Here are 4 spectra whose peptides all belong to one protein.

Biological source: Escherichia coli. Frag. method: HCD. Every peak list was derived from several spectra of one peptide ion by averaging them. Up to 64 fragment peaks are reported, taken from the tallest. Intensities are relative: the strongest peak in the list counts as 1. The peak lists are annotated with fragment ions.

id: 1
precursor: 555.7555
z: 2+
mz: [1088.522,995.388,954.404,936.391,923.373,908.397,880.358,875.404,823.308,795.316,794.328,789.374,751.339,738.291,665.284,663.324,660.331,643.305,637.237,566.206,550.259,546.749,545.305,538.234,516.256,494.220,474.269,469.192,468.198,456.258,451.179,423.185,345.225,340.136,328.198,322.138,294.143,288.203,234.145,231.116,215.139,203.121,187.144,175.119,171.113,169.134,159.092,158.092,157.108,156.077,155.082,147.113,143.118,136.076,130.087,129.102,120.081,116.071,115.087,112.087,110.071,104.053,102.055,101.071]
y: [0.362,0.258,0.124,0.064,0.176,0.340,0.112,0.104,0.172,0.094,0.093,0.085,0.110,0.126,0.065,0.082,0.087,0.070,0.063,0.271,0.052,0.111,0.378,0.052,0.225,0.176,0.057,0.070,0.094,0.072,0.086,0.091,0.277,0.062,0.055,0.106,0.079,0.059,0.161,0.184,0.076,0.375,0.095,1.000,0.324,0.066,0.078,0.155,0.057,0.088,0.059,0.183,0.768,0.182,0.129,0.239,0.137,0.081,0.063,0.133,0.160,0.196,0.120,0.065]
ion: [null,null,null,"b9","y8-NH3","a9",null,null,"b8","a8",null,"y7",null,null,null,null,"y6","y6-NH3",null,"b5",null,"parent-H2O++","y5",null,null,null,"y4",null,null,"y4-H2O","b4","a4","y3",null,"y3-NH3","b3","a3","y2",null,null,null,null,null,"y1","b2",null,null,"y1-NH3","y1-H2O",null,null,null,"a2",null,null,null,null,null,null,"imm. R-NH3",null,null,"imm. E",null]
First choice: GLEEDAEGLR and a sodium ion in place of a proton (+21.982 Da), position not fixed by the fragments
Assignment confidence: very strong

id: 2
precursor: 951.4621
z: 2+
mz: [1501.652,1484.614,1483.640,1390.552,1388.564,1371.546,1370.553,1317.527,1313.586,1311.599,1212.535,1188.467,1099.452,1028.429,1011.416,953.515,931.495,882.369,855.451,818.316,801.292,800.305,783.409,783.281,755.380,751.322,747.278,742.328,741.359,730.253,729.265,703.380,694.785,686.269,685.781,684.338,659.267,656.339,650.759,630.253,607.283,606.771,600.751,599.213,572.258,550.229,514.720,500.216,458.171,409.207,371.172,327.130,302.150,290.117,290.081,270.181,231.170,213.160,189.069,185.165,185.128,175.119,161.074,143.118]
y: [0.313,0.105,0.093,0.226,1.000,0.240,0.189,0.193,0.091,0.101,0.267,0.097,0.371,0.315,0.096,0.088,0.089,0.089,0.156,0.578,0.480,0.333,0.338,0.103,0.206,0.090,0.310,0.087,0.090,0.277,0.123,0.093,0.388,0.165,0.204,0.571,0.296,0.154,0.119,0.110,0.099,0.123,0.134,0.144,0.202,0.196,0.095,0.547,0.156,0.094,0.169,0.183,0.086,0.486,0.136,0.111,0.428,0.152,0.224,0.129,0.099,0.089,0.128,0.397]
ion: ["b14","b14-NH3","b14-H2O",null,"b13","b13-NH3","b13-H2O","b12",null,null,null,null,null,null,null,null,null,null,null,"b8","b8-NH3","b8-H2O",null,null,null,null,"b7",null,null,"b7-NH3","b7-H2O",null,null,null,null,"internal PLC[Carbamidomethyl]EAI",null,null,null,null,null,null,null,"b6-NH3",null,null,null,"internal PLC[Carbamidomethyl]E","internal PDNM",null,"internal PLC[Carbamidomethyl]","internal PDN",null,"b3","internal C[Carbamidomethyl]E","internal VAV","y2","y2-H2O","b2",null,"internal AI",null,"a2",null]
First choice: GMTPDNMAPLC[Carbamidomethyl]EAIVAVL
Assignment confidence: very strong

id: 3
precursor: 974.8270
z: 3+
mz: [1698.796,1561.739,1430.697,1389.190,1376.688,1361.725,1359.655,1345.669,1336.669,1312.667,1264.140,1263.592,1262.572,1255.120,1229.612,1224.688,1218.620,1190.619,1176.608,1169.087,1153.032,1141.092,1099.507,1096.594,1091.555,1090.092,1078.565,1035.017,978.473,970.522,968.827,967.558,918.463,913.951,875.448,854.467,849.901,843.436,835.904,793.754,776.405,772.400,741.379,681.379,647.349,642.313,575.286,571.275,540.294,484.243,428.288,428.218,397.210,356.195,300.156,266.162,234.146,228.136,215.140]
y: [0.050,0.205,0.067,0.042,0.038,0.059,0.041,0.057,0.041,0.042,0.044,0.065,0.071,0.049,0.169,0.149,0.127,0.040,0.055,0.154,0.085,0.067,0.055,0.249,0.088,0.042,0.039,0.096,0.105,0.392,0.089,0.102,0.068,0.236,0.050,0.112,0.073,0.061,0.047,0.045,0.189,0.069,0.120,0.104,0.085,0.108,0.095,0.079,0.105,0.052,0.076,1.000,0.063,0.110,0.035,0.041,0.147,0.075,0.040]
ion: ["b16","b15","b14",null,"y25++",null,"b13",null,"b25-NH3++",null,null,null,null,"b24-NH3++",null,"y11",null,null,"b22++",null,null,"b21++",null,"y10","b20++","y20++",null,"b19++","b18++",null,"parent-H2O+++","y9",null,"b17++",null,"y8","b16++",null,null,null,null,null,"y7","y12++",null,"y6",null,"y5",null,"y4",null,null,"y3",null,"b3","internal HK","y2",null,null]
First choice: GLEEDAEGLRAFAAMHKELIVASSYSK
Assignment confidence: very strong

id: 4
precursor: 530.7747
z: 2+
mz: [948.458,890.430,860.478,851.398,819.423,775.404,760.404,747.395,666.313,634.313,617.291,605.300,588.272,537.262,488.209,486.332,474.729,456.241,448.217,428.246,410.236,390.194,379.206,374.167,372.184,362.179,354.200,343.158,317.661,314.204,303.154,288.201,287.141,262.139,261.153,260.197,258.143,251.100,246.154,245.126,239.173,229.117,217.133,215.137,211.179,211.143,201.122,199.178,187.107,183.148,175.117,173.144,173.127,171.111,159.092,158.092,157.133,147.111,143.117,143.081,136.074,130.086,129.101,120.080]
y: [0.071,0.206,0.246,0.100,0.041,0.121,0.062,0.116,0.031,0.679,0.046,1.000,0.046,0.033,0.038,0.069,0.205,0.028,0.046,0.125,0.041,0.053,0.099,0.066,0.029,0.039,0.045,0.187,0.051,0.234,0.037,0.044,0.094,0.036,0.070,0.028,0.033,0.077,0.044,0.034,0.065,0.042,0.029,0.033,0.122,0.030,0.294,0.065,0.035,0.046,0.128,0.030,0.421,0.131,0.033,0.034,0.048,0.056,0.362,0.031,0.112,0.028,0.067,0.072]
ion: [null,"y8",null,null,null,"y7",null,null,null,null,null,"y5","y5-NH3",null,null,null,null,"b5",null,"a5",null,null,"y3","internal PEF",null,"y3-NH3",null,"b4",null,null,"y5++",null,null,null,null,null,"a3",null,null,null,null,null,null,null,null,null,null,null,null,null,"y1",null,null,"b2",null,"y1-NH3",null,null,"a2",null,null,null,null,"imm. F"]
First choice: GIDGIPEFGR
Assignment confidence: very strong

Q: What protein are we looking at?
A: Aspartate aminotransferase (aspC, P00509).

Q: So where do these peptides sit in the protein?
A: GIDGIPEFGR (67-76), GLEEDAEGLR (220-229), GLEEDAEGLRAFAAMHKELIVASSYSK (220-246), GMTPDNMAPLCEAIVAVL (379-396).

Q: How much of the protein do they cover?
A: Together they cover 55 out of 396 residues (14%).